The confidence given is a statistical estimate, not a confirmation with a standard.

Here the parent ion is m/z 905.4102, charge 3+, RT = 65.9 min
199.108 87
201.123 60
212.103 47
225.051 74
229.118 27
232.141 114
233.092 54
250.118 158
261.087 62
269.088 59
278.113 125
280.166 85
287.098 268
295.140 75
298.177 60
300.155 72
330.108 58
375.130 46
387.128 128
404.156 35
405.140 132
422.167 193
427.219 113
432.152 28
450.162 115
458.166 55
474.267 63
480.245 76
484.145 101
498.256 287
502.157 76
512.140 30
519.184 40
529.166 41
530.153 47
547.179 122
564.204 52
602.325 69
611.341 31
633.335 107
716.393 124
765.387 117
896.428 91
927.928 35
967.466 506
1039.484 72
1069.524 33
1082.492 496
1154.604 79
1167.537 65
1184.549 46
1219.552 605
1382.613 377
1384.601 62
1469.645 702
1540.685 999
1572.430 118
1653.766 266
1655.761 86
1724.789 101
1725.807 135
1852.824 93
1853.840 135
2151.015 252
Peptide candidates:
* GDNYNPTVEAIASYHDAMYQLEGR - 0.99
PTMs: none; Chemical formula: C117H172N32O41S; Source protein: Putative programmed cell death 6-interacting protein (A0A3Q0KIV9); Order not shown by the fragments: G1-N3, P6-V8, L21-E22, G23-R24
Ion assignments:
m/z 199.108: internal-PT
m/z 201.123: internal-TV
m/z 212.103: internal-NP
m/z 229.118: internal-VE
m/z 232.141: y2
m/z 250.118: internal-NY-CO
m/z 269.088: b3-H2O
m/z 278.113: internal-NY
m/z 280.166: internal-PTV-H2O
m/z 287.098: b3
m/z 298.177: internal-PTV
m/z 300.155: internal-VEA
m/z 422.167: a4
m/z 427.219: internal-PTVE
m/z 432.152: b4-H2O
m/z 450.162: b4
m/z 474.267: y4
m/z 498.256: internal-PTVEA
m/z 547.179: b5-NH3
m/z 564.204: b5
m/z 602.325: y5
m/z 611.341: internal-PTVEAI
m/z 765.387: y6
m/z 896.428: y7
m/z 967.466: y8
m/z 1082.492: y9
m/z 1219.552: y10
m/z 1382.613: y11
m/z 1469.645: y12
m/z 1540.685: y13
m/z 1653.766: y14
m/z 1724.789: y15
m/z 1725.807: y15 M+1
m/z 1853.840: y16
m/z 2151.015: y19

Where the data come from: The sample analysed here came from Schistosoma mansoni. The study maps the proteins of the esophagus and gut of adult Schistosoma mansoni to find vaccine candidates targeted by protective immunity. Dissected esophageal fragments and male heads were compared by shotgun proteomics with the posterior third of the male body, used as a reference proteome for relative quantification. Recorded for this sample: material: esophageal fragment; time: adult, 45 days after mouse infection. The peptides come from proteins digested with trypsin.